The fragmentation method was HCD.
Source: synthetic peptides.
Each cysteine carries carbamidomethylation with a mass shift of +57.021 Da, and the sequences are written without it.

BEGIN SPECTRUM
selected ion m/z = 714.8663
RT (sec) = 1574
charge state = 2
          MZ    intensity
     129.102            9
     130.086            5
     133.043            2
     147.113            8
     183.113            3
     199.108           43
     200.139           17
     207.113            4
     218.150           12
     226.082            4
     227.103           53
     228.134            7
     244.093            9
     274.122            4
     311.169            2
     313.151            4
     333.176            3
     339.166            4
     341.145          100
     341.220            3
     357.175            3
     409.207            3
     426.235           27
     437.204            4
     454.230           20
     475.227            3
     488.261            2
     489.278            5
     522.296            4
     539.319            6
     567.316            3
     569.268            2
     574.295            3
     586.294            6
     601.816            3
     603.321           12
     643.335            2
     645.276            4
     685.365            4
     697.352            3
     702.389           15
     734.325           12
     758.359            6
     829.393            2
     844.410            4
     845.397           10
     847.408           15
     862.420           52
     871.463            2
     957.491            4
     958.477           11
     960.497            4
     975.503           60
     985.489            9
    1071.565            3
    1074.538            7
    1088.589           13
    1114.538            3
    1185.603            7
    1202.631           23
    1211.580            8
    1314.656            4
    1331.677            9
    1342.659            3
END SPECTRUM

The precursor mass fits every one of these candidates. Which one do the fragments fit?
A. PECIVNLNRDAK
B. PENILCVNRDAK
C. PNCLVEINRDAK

Pick B, PENILCVNRDAK.

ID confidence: confident, 99%
Annotated peaks: {"129.10": "y1-H2O", "130.09": "y1-NH3", "133.04": "imm C(cam)", "147.11": "y1", "199.11": "a2", "200.14": "y2-H2O", "218.15": "y2", "226.08": "int. EN-H2O", "227.10": "b2", "228.13": "int. NI", "244.09": "int. EN", "274.12": "int. LC", "313.15": "a3", "333.18": "y3", "339.17": "int. ENI-H2O", "341.15": "b3", "341.22": "int. NIL", "357.18": "int. ENI", "426.24": "a4", "437.20": "b4-NH3", "454.23": "b4", "488.26": "y8++", "489.28": "y4", "539.32": "a5", "567.32": "b5", "586.29": "y5-NH3", "601.82": "y10++", "603.32": "y5", "685.37": "y6-NH3", "702.39": "y6", "844.41": "y7-H2O", "845.40": "y7-NH3", "862.42": "y7", "957.49": "y8-H2O", "958.48": "y8-NH3", "975.50": "y8", "1071.57": "y9-NH3", "1088.59": "y9", "1185.60": "y10-NH3", "1202.63": "y10", "1211.58": "b10", "1314.66": "y11-NH3", "1331.68": "y11"}